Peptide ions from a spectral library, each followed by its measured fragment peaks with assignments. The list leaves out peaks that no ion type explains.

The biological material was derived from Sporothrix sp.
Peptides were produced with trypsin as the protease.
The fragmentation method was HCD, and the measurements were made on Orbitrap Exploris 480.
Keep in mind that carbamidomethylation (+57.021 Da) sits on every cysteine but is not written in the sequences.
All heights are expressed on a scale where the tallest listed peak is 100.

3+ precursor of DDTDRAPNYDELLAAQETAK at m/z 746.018
129.102 -- 60 y1-H2O
130.087 -- 17 y1-NH3
136.076 -- 82 immonium Y
147.113 -- 33 y1
201.125 -- 18 y2-NH3
319.200 -- 18 y3
386.165 -- 37 b7^2
646.765 -- 18 b11^2
647.347 -- 45 y6
674.268 -- 23 b6
718.376 -- 100 y7
831.462 -- 52 y8
885.366 -- 27 b8
944.555 -- 17 y9
1163.459 -- 25 b10
1292.514 -- 67 b11
Conf.: secure

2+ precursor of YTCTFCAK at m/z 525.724
120.081 -- 8 immonium F
129.102 -- 49 y1-H2O
130.086 -- 12 y1-NH3
133.043 -- 16 immonium C(cam)
136.076 -- 100 immonium Y
147.113 -- 21 y1
201.124 -- 4 y2-NH3
218.149 -- 8 y2
234.091 -- 3 int(TC-CO)
237.123 -- 30 a2
247.107 -- 4 b2-H2O
262.085 -- 6 int(TC)
265.119 -- 12 b2
378.181 -- 16 y3
409.153 -- 5 int(CTF)
626.297 -- 18 y5
786.326 -- 31 y6
887.375 -- 17 y7
Conf.: secure

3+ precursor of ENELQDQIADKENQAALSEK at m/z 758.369
129.103 -- 100 y1-H2O
130.086 -- 20 y1-NH3
147.113 -- 48 y1
216.099 -- 20 a2
226.083 -- 51 b2-H2O
244.094 -- 75 b2
256.167 -- 22 int(AAL)
300.156 -- 47 int(IAD)
343.197 -- 30 int(AALS)
355.122 -- 75 b3-H2O
363.187 -- 45 y3
373.136 -- 29 b3
468.214 -- 21 b4-H2O
476.275 -- 28 y4
830.415 -- 38 y15^2
885.935 -- 34 y16-NH3^2
894.442 -- 36 y16^2
989.500 -- 28 y9
1117.594 -- 24 y10
1232.621 -- 23 y11
1303.644 -- 32 y12
Conf.: secure

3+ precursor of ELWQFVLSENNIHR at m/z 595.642
120.081 -- 51 immonium F
159.092 -- 100 immonium W
175.119 -- 34 y1
215.139 -- 45 a2
312.181 -- 15 y2
425.268 -- 9 y3
462.216 -- 8 int(WQF)
491.756 -- 13 y8^2
539.314 -- 8 y4
653.348 -- 14 y5
670.343 -- 9 y11-NH3^2
782.393 -- 13 y6
869.422 -- 45 y7
982.509 -- 39 y8
1081.578 -- 13 y9
1228.643 -- 10 y10
Conf.: secure